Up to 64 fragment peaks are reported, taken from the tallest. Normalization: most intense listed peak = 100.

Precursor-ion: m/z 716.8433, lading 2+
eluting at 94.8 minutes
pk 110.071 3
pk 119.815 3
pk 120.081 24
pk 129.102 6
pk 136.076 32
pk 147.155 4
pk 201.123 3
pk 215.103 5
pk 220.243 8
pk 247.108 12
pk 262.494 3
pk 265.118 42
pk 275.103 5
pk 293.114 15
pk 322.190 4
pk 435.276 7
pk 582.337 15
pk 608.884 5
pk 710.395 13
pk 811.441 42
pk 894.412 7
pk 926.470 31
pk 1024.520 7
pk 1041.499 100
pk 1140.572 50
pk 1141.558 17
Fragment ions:
* 1041.50 = y8
* 1140.57 = y9
* 811.44 = y6
* 265.12 = a2
* 136.08 = imm(Y)
* 926.47 = y7
* 120.08 = imm(F)
* 293.11 = b2
* 582.34 = y4
* 710.40 = y5
* 435.28 = y3
* 275.10 = b2-H2O
* 215.10 = int. VD
* 322.19 = y2
Shortlist: {"EYVDDTQFLRF": "99%"}
Modifications: none
Chemical formula: C66H93N15O21
Calculated mass: 1431.6670 Da
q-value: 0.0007
Protein match: HLA class I histocompatibility antigen, alpha chain F (HLA-F, P30511)
Position in protein: 47-57
Species: Homo sapiens
Neutral mass: 1431.672 Da

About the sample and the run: The sample was prepared from Homo sapiens. Recorded for this sample: extract: MHC class I immunoprecipitated peptides. Digestion protocol: none (no protease). For these measurements the instrument was orbitrap.